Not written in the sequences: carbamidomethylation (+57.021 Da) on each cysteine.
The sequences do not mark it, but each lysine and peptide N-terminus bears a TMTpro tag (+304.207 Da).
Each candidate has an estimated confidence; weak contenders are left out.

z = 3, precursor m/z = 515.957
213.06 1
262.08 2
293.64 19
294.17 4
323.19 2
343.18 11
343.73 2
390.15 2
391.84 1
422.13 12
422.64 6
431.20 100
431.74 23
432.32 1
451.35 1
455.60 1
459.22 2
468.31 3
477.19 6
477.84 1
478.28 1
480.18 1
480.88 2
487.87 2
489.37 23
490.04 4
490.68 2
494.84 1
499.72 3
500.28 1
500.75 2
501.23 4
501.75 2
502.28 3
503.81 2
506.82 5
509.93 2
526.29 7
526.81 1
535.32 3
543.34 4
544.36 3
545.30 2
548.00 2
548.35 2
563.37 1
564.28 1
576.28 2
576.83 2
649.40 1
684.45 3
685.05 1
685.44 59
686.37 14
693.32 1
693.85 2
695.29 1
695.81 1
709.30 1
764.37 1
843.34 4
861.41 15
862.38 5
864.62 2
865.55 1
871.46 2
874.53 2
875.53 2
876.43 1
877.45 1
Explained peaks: y2 (262.08), b3^2 (293.64), b4^2 (343.18), y8-18^2 (422.13), y8^2 (431.20), y4 (477.19), b2 (489.37), b8^2 (535.32), y5 (548.35), b4 (685.44), y8 (861.41), y8 iso1 (862.38)
Best hit: ALPVPDTASQSR
Confidence: 99%
Modified residues: only the fixed ones; Theoretical neutral mass: 1544.8483 Da; Intensity explained: 62%; Source protein: Aspartate--tRNA ligase (aspS, A0A291QBJ1); Protein positions: 321-332; Residues the ladder does not order: A1-L2, P5-T7, S9-Q10, S11-R12

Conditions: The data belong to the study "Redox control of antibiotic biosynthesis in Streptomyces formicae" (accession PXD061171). Material from Streptomyces formicae was analysed. The sample: material: whole-cell biomass; medium: SFM agar; time: 5 days growth. Enzyme: trypsin. The measurements used Orbitrap Eclipse as the mass spectrometer and CID for fragmentation. Low-resolution MS/MS; allow 0.5 m/z on fragment masses.